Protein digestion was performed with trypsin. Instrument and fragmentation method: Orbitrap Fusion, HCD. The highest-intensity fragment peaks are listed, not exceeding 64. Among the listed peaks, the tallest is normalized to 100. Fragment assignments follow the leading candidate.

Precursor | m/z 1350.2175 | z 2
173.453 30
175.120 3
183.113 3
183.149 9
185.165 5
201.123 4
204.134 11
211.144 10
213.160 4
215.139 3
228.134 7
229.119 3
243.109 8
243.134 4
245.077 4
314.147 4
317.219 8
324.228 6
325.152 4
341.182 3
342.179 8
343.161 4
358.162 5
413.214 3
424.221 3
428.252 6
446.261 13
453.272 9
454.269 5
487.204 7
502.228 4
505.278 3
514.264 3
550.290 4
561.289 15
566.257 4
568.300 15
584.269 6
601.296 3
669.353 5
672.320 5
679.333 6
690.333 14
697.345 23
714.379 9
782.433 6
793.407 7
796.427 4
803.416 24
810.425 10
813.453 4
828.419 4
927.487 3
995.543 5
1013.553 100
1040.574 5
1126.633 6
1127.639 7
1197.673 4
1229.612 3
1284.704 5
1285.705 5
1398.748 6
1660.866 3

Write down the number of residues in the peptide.
Number of residues: 25.

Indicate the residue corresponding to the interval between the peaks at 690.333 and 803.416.
Peak-to-peak difference 113.083; matches leucine or isoleucine (L/I), residue mass 113.084.

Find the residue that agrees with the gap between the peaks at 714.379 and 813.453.
Observed 99.074, residue mass 99.068, matched to valine (V).

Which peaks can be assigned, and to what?
204.134 = y(2), 317.219 = y(3), 446.261 = y(4), 561.289 = y(5), 690.333 = y(6), 803.416 = y(7), 1013.553 = y(9), 1126.633 = y(10), 1197.673 = y(11), 1284.704 = y(12), 1398.748 = y(13), 213.160 = b(2), 714.379 = b(7), 813.453 = b(8), 927.487 = b(9), 1040.574 = b(10), 428.252 = y(4)-H2O, 672.320 = y(6)-H2O, 995.543 = y(9)-H2O, 454.269 = b(5)-H2O, 796.427 = b(8)-NH3, 185.165 = a(2), 183.113 = int. LS-H2O, 183.149 = int. IP-CO, 201.123 = int. LS, 211.144 = int. IP, 215.139 = int. LE-CO, 228.134 = int. QV, 243.109 = int. NQ, 243.134 = int. LE, 245.077 = int. ED, 314.147 = int. ANQ, 324.228 = int. IPI, 342.179 = int. NQV, 358.162 = int. LED, 413.214 = int. ANQV, 453.272 = int. PILE, 487.204 = int. LEDE, 568.300 = int. PILED, 697.345 = int. PILEDE, 1127.639 = y(10) iso1, 1285.705 = y(12) iso1

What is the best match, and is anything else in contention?
VLSTANQVNLNFNSAIPILEDELGK (confidence 85%) / VLSTANQVNLNFNSAIPLLEDELGK (confidence 10%)
Leucine and isoleucine cannot be told apart here.

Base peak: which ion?
m/z 1013.553 is labelled y(9), which refers to the last 9 residues (PILEDELGK), charge 1+.

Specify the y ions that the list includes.
y2, y3, y4, y5, y6, y7, y9, y10, y11, y12 and y13.